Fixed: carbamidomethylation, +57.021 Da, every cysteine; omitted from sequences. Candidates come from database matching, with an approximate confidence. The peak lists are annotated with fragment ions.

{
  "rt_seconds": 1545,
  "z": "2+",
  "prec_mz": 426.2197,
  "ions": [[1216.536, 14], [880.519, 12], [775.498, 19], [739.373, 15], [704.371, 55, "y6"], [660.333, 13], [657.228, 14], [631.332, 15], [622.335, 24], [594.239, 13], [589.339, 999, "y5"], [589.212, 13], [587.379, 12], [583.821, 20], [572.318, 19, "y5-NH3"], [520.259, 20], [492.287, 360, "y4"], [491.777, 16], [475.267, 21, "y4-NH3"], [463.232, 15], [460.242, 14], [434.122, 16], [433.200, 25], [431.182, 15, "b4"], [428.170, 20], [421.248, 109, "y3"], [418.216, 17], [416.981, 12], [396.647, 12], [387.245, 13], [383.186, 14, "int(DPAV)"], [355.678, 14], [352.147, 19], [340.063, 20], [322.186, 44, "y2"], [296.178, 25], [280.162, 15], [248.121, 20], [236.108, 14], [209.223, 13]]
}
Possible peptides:
1. FDPAVFR - 99%
Elemental formula: C41H58N10O10
Calculated monoisotopic mass: 850.4337 Da
Precursor error: -10.4 ppm
Bonds covered: 5 of 6
Source protein: Proline iminopeptidase (PDIGIT_LOCUS8606, A0A9W4XL23)
Organism: Periconia digitata
Precursor neutral mass: 850.425 Da
Peptide ends: one end was not made by the enzyme
Order not shown by the fragments: F6-R7

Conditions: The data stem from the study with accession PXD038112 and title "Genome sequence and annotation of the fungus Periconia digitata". The sample is from Periconia digitata. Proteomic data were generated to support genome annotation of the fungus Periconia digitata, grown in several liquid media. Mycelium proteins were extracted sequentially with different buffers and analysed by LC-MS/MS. Sample details: strain: Y3 (CNCM I-4278); material: mycelium. Digested with trypsin. Tandem mass spectra were obtained on timsTOF Pro.